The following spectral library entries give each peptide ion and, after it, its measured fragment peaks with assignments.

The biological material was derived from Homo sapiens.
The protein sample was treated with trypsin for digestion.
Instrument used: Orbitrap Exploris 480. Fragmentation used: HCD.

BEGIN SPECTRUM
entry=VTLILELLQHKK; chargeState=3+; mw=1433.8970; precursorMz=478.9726
MZ;I;annotation
120.081;100;
128.107;32;
129.103;54;y1-H2O
130.086;21;y1-NH3
136.076;40;
147.113;36;y1
171.113;18;
173.129;61;a2
175.119;42;
183.113;36;b2-H2O
187.145;49;
199.180;69;
201.124;37;b2
202.081;16;
215.139;52;
227.175;45;
228.134;25;
228.453;54;
228.485;54;
243.135;17;
296.198;18;b3-H2O
335.685;17;
339.168;26;
356.193;26;
375.236;16;y6-NH3(2+)
432.257;19;
469.280;24;
489.277;62;
504.814;32;y8(2+)
560.312;76;
561.357;21;y9(2+)
653.411;21;y5
671.342;28;
688.374;29;
766.497;34;y6
858.504;18;
895.531;52;y7
1008.633;57;
1009.621;32;
1121.702;21;y9
END SPECTRUM
Confidence: near certain

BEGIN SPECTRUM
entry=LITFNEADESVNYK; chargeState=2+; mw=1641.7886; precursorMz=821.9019
MZ;I;annotation
120.081;17;imm(F)
129.102;9;y1-H2O
130.086;5;y1-NH3
136.076;6;imm(Y)
147.113;11;y1
175.119;4;
199.180;100;a2
215.139;7;IT internal
221.128;46;TF-CO internal
227.175;51;b2
244.093;12;NE internal
249.123;15;TF internal
250.119;4;
262.118;7;FN internal
310.175;12;y2
310.213;17;b3-H2O
315.129;5;NEA internal
328.223;22;b3
363.166;9;TFN internal
391.161;4;FNE internal
407.192;9;y3-NH3
424.219;33;y3
429.286;4;
492.207;6;TFNE internal
523.287;12;y4
610.319;24;y5
721.354;4;y6-H2O
722.348;4;
739.362;21;y6
854.388;32;y7
925.425;47;y8
1036.457;6;y9-H2O
1054.468;27;y9
1151.485;10;y10-NH3
1168.511;52;y10
1298.552;4;y11-NH3
1315.579;26;y11
1398.623;4;y12-H2O
1399.597;6;y12-NH3
1416.628;45;y12
END SPECTRUM
Confidence: near certain